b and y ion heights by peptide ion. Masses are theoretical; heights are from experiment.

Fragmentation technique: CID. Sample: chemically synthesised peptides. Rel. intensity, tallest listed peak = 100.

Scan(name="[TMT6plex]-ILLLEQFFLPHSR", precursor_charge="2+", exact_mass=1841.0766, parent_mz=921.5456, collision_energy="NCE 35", peaks=[(262.1510, 1.0, "y2"), (343.2543, 37.0, "b1"), (399.2099, 2.0, "y3"), (456.3383, 42.0, "b2"), (496.2627, 100.0, "y4"), (569.4224, 62.0, "b3"), (609.3467, 28.0, "y5"), (682.5065, 40.0, "b4"), (693.8801, 4.0, "y11 2+"), (750.4221, 4.0, "y12 2+"), (756.4152, 31.0, "y6"), (790.9738, 11.0, "b11 2+"), (811.5491, 55.0, "b5"), (834.4897, 3.0, "b12 2+"), (903.4835, 71.0, "y7"), (939.6076, 28.0, "b6"), (1031.5421, 55.0, "y8"), (1086.6760, 32.0, "b7"), (1160.5847, 49.0, "y9"), (1233.7445, 63.0, "b8"), (1273.6688, 60.0, "y10"), (1346.8285, 80.0, "b9"), (1386.7528, 46.0, "y11"), (1499.8369, 54.0, "y12"), (1580.9402, 5.0, "b11"), (1667.9723, 11.0, "b12")])

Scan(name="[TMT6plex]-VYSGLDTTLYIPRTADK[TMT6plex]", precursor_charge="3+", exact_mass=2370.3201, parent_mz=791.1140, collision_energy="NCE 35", peaks=[(329.2386, 15.0, "b1"), (376.2757, 39.0, "y1"), (458.7743, 9.0, "y6 2+"), (491.3027, 3.0, "y2"), (492.3019, 7.0, "b2"), (515.3163, 11.0, "y7 2+"), (562.3398, 2.0, "y3"), (579.3340, 6.0, "b3"), (596.8480, 5.0, "y8 2+"), (636.3555, 4.0, "b4"), (653.3900, 4.0, "y9 2+"), (663.3875, 7.0, "y4"), (703.9139, 6.0, "y10 2+"), (749.4395, 8.0, "b5"), (754.4377, 99.0, "y11 2+"), (811.9512, 7.0, "y12 2+"), (854.9772, 4.0, "b13 2+"), (864.4664, 37.0, "b6"), (868.4932, 5.0, "y13 2+"), (897.0040, 8.0, "y14 2+"), (905.5010, 1.0, "b14 2+"), (916.5413, 12.0, "y6"), (940.5200, 27.0, "y15 2+"), (965.5141, 2.0, "b7"), (998.5331, 100.0, "b16 2+"), (1022.0516, 83.0, "y16 2+"), (1029.6254, 4.0, "y7"), (1066.5618, 5.0, "b8"), (1179.6459, 6.0, "b9"), (1192.6887, 5.0, "y8"), (1342.7092, 6.0, "b10"), (1406.8204, 1.0, "y10"), (1455.7932, 6.0, "b11"), (1507.8682, 1.0, "y11")])

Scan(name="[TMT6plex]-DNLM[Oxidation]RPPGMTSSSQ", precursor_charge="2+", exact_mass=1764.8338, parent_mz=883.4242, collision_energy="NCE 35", peaks=[(345.1971, 62.9, "b1"), (459.2401, 22.2, "b2"), (509.2202, 7.4, "y5"), (535.2867, 3.7, "b7 2+"), (563.7975, 7.4, "b8 2+"), (572.3242, 25.9, "b3"), (597.7657, 3.7, "y11 2+"), (629.3177, 7.4, "b9 2+"), (640.2607, 3.7, "y6"), (654.3077, 7.4, "y12 2+"), (679.8416, 7.4, "b10 2+"), (697.2821, 11.1, "y7"), (711.3292, 14.8, "y13 2+"), (719.3596, 40.7, "b4"), (723.3575, 14.8, "b11 2+"), (766.8736, 33.3, "b12 2+"), (794.3349, 33.3, "y8"), (810.3896, 88.9, "b13 2+"), (875.4606, 55.6, "b5"), (891.3876, 100.0, "y9"), (1047.4888, 22.2, "y10"), (1126.5876, 7.4, "b8"), (1194.5242, 22.2, "y11"), (1257.6282, 7.4, "b9"), (1307.6083, 7.4, "y12"), (1358.6758, 25.9, "b10"), (1421.6511, 48.1, "y13"), (1445.7079, 7.4, "b11")])

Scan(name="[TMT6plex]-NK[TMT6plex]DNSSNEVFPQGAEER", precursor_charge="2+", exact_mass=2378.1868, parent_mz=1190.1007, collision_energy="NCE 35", peaks=[(344.2131, 1.0, "b1"), (433.2041, 2.0, "y3"), (504.2412, 3.0, "y4"), (561.2627, 9.0, "y5"), (674.3489, 8.0, "b8 2+"), (689.3213, 3.0, "y6"), (701.4710, 10.0, "b2"), (723.8831, 5.0, "b9 2+"), (725.3339, 2.0, "y13 2+"), (786.3741, 72.0, "y7"), (797.4173, 6.0, "b10 2+"), (816.4980, 100.0, "b3"), (930.5409, 11.0, "b4"), (933.4424, 33.0, "y8"), (938.4837, 1.0, "b13 2+"), (1017.5729, 5.0, "b5"), (1018.4977, 13.0, "y16 2+"), (1032.5109, 21.0, "y9"), (1038.5236, 3.0, "b15 2+"), (1103.0448, 21.0, "b16 2+"), (1104.6050, 17.0, "b6"), (1161.5535, 13.0, "y10"), (1218.6478, 9.0, "b7"), (1275.5964, 4.0, "y11"), (1347.6904, 24.0, "b8"), (1362.6284, 5.0, "y12"), (1446.7589, 30.0, "b9"), (1449.6605, 10.0, "y13"), (1563.7034, 41.0, "y14"), (1593.8273, 34.0, "b10"), (1678.7303, 2.0, "y15"), (1818.9386, 4.0, "b12"), (1946.9972, 1.0, "b14")])

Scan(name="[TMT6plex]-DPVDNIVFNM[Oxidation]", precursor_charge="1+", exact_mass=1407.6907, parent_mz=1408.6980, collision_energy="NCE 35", peaks=[(442.2499, 1.0, "b2"), (541.3184, 8.0, "b3"), (656.3453, 100.0, "b4"), (753.3600, 4.0, "y6"), (770.3882, 37.0, "b5"), (883.4723, 72.0, "b6"), (982.5406, 96.0, "b7"), (1064.5081, 16.0, "y9"), (1129.6091, 62.0, "b8"), (1243.6520, 62.0, "b9")])

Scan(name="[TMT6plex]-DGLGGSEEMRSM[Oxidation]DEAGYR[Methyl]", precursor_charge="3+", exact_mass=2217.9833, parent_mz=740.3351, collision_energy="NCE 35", peaks=[(345.1971, 21.0, "b1"), (352.1979, 1.0, "y2"), (402.2186, 6.0, "b2"), (409.2194, 4.0, "y3"), (479.7004, 1.0, "y8 2+"), (480.2565, 34.0, "y4"), (515.3027, 12.0, "b3"), (557.7509, 3.0, "y9 2+"), (572.3242, 7.0, "b4"), (609.2991, 92.0, "y5"), (623.2712, 100.0, "y10 2+"), (629.3456, 8.0, "b5"), (631.3058, 14.0, "b10 2+"), (674.8218, 5.0, "b11 2+"), (687.7925, 25.0, "y11 2+"), (716.3776, 10.0, "b6"), (724.3260, 13.0, "y6"), (748.3395, 4.0, "b12 2+"), (752.3138, 2.0, "y12 2+"), (795.8298, 14.0, "y13 2+"), (805.8530, 65.0, "b13 2+"), (824.3405, 8.0, "y14 2+"), (845.4202, 33.0, "b7"), (852.8513, 8.0, "y15 2+"), (870.3743, 34.0, "b14 2+"), (871.3615, 9.0, "y7"), (905.8929, 50.0, "b15 2+"), (909.3932, 4.0, "y16 2+"), (934.4036, 24.0, "b16 2+"), (937.9040, 38.0, "y17 2+"), (958.3935, 11.0, "y8"), (974.4628, 84.0, "b8"), (1015.9353, 21.0, "b17 2+"), (1105.5033, 7.0, "b9"), (1245.5350, 2.0, "y10")])

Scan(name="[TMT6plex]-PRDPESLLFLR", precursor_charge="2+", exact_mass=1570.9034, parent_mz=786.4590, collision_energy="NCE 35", peaks=[(288.2030, 1.0, "y2"), (439.2607, 1.0, "y7 2+"), (456.2429, 1.0, "b6 2+"), (483.3241, 7.0, "b2"), (512.7849, 4.0, "b7 2+"), (548.3555, 2.0, "y4"), (569.3269, 14.0, "b8 2+"), (598.3510, 77.0, "b3"), (623.3511, 1.0, "y10 2+"), (642.8611, 23.0, "b9 2+"), (661.4396, 3.0, "y5"), (699.4031, 14.0, "b10 2+"), (748.4716, 23.0, "y6"), (824.4464, 12.0, "b5"), (911.4784, 2.0, "b6"), (974.5670, 100.0, "y8"), (1024.5625, 3.0, "b7"), (1089.5939, 8.0, "y9"), (1137.6465, 5.0, "b8"), (1284.7150, 4.0, "b9"), (1397.7991, 10.0, "b10")])

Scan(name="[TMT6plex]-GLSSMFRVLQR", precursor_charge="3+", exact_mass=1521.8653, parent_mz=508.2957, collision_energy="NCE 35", peaks=[(175.1190, 17.0, "y1"), (287.1917, 8.0, "b1"), (303.1775, 7.0, "y2"), (336.2192, 2.0, "y5 2+"), (400.2757, 14.0, "b2"), (409.7534, 10.0, "y6 2+"), (416.2616, 17.0, "y3"), (475.2737, 3.0, "y7 2+"), (487.3078, 13.0, "b3"), (515.3300, 19.0, "y4"), (518.7897, 3.0, "y8 2+"), (554.3127, 17.0, "b8 2+"), (562.3057, 7.0, "y9 2+"), (574.3398, 29.0, "b4"), (610.8548, 53.0, "b9 2+"), (618.8477, 11.0, "y10 2+"), (674.8841, 100.0, "b10 2+"), (705.3802, 29.0, "b5"), (852.4487, 7.0, "b6"), (1220.7023, 1.0, "b9")])